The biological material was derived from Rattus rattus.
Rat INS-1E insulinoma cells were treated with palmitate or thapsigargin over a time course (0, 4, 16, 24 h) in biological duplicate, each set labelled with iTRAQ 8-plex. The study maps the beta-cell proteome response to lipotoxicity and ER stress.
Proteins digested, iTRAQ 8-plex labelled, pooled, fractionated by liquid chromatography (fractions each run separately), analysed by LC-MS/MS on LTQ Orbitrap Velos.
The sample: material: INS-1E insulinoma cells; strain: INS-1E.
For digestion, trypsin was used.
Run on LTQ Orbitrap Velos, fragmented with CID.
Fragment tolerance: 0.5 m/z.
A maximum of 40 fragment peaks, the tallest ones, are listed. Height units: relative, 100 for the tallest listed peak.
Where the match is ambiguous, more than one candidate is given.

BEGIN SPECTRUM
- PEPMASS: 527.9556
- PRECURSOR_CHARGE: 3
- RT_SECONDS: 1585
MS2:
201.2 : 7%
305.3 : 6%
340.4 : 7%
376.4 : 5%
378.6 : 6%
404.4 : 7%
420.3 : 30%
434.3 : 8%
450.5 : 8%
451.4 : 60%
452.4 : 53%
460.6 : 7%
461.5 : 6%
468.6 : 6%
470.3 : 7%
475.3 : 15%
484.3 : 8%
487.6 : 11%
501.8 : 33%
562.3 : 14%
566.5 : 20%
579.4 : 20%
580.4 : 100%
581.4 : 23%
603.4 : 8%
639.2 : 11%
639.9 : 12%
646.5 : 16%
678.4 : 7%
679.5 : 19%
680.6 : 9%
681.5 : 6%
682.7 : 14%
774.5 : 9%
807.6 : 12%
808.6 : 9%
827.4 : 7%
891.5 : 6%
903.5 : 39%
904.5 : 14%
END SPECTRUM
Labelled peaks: [(451.4, "y1 +K[+304.2054]"), (580.4, "y2 +E"), (679.5, "y3 +V"), (340.4, "y3^2"), (420.3, "b1 +[+304.2054]-D"), (646.5, "b3 +PE"), (774.5, "b4 +Q"), (903.5, "b5 +E"), (501.8, "b6^2 +V"), (566.5, "b7^2 +E"), (434.3, "y1-17"), (562.3, "y2-18"), (581.4, "y2 iso1"), (680.6, "y3 iso1"), (904.5, "b5 iso1")]
Sequences that fit:
1. [+304.2054]-DPEQEVEK[+304.2054] 99%
Modifications: an iTRAQ 8-plex tag on the N-terminus and an iTRAQ 8-plex tag on K8
Chemical formula: C54[13C]14H112N16[15N]2O24
Calculated monoisotopic mass: 1580.8507 Da
Mass error: -3.6 ppm
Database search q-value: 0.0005
Order not shown by the fragments: P2-E3